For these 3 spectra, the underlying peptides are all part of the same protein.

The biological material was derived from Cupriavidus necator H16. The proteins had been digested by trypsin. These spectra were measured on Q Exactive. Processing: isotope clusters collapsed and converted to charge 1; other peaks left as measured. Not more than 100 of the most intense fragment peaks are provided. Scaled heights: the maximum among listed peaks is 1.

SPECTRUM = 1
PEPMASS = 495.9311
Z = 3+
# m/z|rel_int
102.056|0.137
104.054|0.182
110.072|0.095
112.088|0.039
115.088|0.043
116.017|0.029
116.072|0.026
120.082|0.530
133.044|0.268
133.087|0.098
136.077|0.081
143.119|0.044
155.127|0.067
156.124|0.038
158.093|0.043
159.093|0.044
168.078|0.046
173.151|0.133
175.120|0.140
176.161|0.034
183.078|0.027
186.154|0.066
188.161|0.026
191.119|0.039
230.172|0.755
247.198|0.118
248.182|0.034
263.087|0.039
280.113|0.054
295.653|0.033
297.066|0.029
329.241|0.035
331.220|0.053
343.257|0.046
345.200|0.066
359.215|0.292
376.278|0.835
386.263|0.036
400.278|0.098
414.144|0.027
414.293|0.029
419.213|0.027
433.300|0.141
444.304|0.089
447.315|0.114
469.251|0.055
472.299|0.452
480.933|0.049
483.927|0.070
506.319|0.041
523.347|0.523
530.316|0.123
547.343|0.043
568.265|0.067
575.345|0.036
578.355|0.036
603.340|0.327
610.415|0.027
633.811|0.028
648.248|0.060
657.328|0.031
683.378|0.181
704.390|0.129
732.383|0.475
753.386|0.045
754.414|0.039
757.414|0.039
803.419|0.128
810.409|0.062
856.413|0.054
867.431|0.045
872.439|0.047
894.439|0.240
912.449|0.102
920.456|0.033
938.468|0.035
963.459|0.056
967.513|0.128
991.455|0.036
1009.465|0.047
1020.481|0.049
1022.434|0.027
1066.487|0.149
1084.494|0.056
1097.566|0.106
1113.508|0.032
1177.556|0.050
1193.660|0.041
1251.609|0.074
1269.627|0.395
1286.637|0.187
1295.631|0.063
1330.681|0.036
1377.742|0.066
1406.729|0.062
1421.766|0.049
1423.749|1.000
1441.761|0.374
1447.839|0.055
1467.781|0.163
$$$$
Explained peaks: 376.28: y1 +K(+229.16), 523.35: y2 +F, 683.38: y3 +C(+57.02), 754.41: y4 +A, 359.22: b1 +(+229.16)-E, 472.30: b2 +I, 603.34: b3 +M, 732.38: b4 +E, 803.42: b5 +A, 963.46: b6 +C(+57.02), 506.32: y2-NH3, 331.22: a1, 444.30: a2, 575.35: a3, 704.39: a4, 102.06: immonium E, 104.05: immonium M, 120.08: immonium F, 133.04: immonium C(cam), 230.17: tag ion
Putative peptide: (+229.16)-EIMEAC(+57.02)FK(+229.16) - 99%

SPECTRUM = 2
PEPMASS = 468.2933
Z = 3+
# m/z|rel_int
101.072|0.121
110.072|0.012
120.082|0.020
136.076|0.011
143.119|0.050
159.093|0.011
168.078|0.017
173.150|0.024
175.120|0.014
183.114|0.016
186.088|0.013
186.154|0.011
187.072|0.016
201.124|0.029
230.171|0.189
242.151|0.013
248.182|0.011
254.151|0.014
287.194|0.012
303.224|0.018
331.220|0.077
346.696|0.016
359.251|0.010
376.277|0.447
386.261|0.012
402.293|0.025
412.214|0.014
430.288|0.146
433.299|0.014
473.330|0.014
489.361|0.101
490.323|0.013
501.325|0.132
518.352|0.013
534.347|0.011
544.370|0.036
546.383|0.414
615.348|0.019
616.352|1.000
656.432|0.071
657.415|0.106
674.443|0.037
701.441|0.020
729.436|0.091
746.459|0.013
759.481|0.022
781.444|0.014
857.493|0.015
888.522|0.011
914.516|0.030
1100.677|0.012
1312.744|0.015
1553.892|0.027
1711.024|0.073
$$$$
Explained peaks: 376.28: y1 +K(+229.16), 489.36: y2 +L, 546.38: y3 +G, 674.44: y4 +Q, 331.22: b1 +(+229.16)-T, 430.29: b2 +V, 501.33: b3 +A, 616.35: b4 +D, 729.44: b5 +L, 857.49: b6 +Q, 914.52: b7 +G, 359.25: y1-NH3, 656.43: y4-H2O, 657.42: y4-NH3, 303.22: a1, 402.29: a2, 473.33: a3, 701.44: a5, 186.09: internal-QG, 187.07: internal-AD, 242.15: internal-LQ, 101.07: immonium Q, 230.17: tag ion
Putative peptide: (+229.16)-TVADLQGLK(+229.16) - 99%

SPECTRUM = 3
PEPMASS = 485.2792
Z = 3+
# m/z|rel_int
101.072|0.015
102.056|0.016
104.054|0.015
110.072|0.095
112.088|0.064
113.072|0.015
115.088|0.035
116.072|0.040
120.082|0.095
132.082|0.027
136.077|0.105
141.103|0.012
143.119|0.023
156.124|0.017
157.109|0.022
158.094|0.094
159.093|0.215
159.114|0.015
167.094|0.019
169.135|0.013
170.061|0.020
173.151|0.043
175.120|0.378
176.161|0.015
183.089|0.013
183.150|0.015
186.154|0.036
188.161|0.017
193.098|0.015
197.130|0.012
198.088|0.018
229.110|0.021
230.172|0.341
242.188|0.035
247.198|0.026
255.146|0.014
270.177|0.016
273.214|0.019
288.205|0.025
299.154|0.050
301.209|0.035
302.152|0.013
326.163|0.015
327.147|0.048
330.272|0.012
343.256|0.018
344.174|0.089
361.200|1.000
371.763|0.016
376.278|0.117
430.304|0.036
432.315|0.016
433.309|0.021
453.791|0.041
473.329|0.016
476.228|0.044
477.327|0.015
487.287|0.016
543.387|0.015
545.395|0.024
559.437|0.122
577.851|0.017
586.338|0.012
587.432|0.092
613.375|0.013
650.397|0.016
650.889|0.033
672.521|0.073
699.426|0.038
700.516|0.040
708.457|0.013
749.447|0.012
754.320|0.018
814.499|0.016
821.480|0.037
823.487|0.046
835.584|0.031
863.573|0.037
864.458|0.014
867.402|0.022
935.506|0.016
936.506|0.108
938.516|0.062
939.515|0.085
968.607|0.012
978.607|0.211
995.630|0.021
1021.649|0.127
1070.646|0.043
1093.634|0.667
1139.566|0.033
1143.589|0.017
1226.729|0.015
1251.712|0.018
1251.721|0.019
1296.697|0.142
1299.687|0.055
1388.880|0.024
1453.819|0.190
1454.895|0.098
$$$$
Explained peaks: 175.12: y1 +R, 361.20: y2 +W, 476.23: y3 +D, 754.32: y5 +YD, 867.40: y6 +I, 587.43: b1 +(+229.16)-K(+229.16), 700.52: b2 +I, 863.57: b3 +Y, 978.61: b4 +D, 1093.63: b5 +D, 157.11: y1-H2O, 158.09: y1-NH3, 344.17: y2-NH3, 559.44: a1, 672.52: a2, 835.58: a3, 1453.82: parent, 112.09: immonium R-NH3, 136.08: immonium Y, 159.09: immonium W, 230.17: tag ion
Putative peptide: (+229.16)-K(+229.16)IYDDWR - 99%

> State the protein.
ABC transporter substrate-binding protein (H16_A3688, Q0K5H6).

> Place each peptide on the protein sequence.
TVADLQGLK (184-192), EIMEACFK (321-328), KIYDDWR (346-352).

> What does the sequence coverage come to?
6% coverage, from 24 of 378 residues.